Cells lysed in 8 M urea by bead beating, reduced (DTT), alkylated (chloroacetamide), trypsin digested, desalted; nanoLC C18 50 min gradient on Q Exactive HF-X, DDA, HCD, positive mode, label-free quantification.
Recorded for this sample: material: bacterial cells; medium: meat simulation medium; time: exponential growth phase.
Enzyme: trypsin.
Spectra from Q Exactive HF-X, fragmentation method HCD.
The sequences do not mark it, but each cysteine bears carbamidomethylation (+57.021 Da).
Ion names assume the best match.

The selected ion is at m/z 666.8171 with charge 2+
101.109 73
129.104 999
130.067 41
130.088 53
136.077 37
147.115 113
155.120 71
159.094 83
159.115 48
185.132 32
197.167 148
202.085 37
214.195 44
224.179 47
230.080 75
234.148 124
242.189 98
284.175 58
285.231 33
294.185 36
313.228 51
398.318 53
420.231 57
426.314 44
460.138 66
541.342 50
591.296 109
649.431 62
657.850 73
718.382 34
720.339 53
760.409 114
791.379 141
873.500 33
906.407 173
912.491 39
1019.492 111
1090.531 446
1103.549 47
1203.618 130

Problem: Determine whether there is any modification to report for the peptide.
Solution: No.

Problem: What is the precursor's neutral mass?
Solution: First m/z − 1.00728, then × 2: 1331.620 Da.

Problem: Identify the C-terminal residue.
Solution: Residue: lysine (K).

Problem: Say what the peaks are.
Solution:
  101.109 immonium K
  129.104 y1-H2O
  130.088 y1-NH3
  136.077 immonium Y
  147.115 y1
  202.085 a2
  230.080 b2
  284.175 y2
  460.138 b4
  760.409 y6
  873.500 y7
  1103.549 y9

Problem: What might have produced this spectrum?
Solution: NDDDIAELYHK (0.99)
Likely co-fragmented peptide: KIALDAEGNWSK, charge 2, m/z 666.36; its peaks: y2 234.148, b2 242.189, b3 313.228, y3 420.231, b4 426.314, b5 541.342, y5 591.296, y6 720.339, y7 791.379, y8 906.407, b9 912.491, y9 1019.492, y10 1090.531, y11 1203.618